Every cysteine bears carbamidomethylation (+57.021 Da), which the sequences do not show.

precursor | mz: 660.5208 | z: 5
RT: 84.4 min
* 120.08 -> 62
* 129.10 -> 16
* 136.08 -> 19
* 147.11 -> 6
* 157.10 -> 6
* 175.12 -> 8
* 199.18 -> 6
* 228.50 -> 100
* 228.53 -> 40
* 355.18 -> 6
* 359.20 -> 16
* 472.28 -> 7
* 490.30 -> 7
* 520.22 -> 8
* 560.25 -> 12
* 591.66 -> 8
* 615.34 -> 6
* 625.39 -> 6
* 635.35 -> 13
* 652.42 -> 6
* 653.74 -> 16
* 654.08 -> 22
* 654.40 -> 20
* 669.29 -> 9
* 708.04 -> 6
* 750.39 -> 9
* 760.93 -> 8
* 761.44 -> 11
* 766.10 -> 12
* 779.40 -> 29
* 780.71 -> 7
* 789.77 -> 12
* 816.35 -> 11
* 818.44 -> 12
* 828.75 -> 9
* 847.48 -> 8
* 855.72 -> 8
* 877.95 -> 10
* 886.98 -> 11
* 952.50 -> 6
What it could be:
1) LDHSTDFFSEAFEHN(deam)GRPYSLLVYIPSR [about even, 40%]
Measured neutral mass: 3297.568 Da
What each peak is:
120.08  imm. F
136.08  imm. Y
175.12  y1
359.20  y3
472.28  y4
591.66  y15³⁺
635.35  y5
669.29  b6
750.39  y19³⁺
760.93  y13²⁺
761.44  y13²⁺+i
779.40  y20³⁺
816.35  b7
818.44  y14²⁺
855.72  b22³⁺
886.98  y15²⁺

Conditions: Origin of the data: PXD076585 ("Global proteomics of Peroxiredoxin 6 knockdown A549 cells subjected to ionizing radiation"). Taxon: Homo sapiens. Sample details: strain: A549; material: cells. The sample was digested using trypsin. Fragmentation: HCD; instrument: Orbitrap Exploris 480.